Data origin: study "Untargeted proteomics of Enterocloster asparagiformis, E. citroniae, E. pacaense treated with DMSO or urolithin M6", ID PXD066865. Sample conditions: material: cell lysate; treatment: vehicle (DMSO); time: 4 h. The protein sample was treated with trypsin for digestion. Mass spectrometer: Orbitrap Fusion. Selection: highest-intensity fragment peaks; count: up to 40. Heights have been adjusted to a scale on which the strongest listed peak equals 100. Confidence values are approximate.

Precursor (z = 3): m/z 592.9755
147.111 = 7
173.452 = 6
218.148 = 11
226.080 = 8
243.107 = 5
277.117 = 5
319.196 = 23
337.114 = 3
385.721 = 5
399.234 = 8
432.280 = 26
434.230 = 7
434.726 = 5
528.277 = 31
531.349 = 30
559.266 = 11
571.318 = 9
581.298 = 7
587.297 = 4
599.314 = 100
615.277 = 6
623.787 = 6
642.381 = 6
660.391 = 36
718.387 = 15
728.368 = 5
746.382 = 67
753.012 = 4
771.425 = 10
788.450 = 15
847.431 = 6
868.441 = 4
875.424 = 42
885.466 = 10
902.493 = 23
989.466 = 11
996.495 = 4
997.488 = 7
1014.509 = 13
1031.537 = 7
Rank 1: RLEEAFENQEVLTAK
Probability correct: 99%
PTMs: none; Formula: C77H125N21O27; Explained intensity: 92%; Bonds covered: 12 of 14; Order taken from the database: R1-E3
Explained peaks: 147.111 y1, 218.148 y2, 243.107 int(NQ), 277.117 int(FE), 319.196 y3, 385.721 y7-H2O²⁺, 399.234 b3, 432.280 y4, 528.277 b4, 531.349 y5, 559.266 b9²⁺, 571.318 a5, 581.298 b5-H2O, 587.297 precursor-NH3³⁺, 599.314 b5, 615.277 b10-NH3²⁺, 623.787 b10²⁺, 642.381 y6-H2O, 660.391 y6, 718.387 a6, 728.368 b6-H2O, 746.382 b6, 771.425 y7-NH3, 788.450 y7, 847.431 a7, 875.424 b7, 885.466 y8-NH3, 902.493 y8, 989.466 b8, 1014.509 y9-NH3, 1031.537 y9